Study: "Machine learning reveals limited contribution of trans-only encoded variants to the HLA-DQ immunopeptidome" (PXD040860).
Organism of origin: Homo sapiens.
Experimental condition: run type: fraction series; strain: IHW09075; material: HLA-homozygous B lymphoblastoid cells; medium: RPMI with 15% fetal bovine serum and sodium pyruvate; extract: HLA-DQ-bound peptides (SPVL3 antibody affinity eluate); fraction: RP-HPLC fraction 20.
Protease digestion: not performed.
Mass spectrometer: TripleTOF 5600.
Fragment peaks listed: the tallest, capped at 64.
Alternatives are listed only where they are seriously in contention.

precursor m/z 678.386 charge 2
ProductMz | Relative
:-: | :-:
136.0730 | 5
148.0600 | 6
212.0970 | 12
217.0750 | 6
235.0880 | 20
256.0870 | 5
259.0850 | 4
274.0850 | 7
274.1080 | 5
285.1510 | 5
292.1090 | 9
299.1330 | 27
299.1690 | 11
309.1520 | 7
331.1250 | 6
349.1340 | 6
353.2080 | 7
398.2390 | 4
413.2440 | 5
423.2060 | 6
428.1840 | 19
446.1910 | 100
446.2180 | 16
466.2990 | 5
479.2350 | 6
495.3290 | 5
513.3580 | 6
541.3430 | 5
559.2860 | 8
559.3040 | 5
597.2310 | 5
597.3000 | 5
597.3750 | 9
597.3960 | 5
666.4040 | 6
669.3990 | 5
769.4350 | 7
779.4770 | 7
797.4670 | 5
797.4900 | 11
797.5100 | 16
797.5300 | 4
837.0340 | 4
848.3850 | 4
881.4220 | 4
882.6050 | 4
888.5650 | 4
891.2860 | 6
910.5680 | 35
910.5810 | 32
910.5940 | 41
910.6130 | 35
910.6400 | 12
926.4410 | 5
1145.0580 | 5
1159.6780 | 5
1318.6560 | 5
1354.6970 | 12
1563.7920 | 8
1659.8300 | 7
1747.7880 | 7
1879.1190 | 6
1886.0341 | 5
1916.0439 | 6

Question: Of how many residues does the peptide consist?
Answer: The peptide is 14 residues long.

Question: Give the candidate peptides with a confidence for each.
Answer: LGQVKASLLPGGSE (99%)

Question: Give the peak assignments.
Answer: y1 at 148.0600, y2-H2O at 217.0750, y2 at 235.0880, y3-H2O at 274.1080, internal GQV at 285.1510, y3 at 292.1090, internal PGGS at 299.1330, b3 at 299.1690, y4-H2O at 331.1250, y4 at 349.1340, b4 at 398.2390, internal GQVK at 413.2440, y5-H2O at 428.1840, y5 at 446.1910, y6 at 559.2860, b6 at 597.3750, b7-H2O at 666.4040, b8-H2O at 779.4770, b8 at 797.4900, b9 at 910.5680

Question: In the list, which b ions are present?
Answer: b3, b4, b6, b8 and b9.

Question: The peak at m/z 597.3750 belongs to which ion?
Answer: Assignment for m/z 597.3750: b6, i.e. the first 6 residues (LGQVKA), charge 1+.